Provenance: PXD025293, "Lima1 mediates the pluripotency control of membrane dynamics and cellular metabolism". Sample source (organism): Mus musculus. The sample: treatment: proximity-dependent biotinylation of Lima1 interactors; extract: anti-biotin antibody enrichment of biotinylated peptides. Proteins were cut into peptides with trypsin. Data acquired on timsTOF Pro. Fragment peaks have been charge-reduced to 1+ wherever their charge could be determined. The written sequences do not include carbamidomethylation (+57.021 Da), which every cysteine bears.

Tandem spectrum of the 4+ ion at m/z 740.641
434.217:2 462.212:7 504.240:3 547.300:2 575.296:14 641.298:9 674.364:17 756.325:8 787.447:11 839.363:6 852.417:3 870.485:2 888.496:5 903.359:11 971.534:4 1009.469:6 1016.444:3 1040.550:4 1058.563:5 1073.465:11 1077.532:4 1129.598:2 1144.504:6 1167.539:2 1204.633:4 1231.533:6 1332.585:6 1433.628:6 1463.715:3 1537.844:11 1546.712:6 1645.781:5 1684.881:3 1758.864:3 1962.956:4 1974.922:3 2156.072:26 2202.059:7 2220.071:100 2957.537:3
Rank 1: TSVDQHLAPGAVVM[Oxidation]PQAASLHAVIVEFR, 60%
Measured neutral mass: 2958.535 Da
Fragment ions:
434.217 2 n/a
462.212 7 n/a
504.240 3 n/a
547.300 2 n/a
575.296 14 n/a
641.298 9 n/a
674.364 17 n/a
756.325 8 n/a
787.447 11 n/a
839.363 6 n/a
852.417 3 b8
870.485 2 n/a
888.496 5 n/a
903.359 11 n/a
971.534 4 n/a
1009.469 6 n/a
1016.444 3 n/a
1040.550 4 n/a
1058.563 5 n/a
1073.465 11 n/a
1077.532 4 b11
1129.598 2 n/a
1144.504 6 n/a
1167.539 2 n/a
1204.633 4 n/a
1231.533 6 n/a
1332.585 6 n/a
1433.628 6 n/a
1463.715 3 n/a
1537.844 11 y14
1546.712 6 n/a
1645.781 5 n/a
1684.881 3 y15
1758.864 3 n/a
1962.956 4 n/a
1974.922 3 n/a
2156.072 26 n/a
2202.059 7 n/a
2220.071 100 n/a
2957.537 3 n/a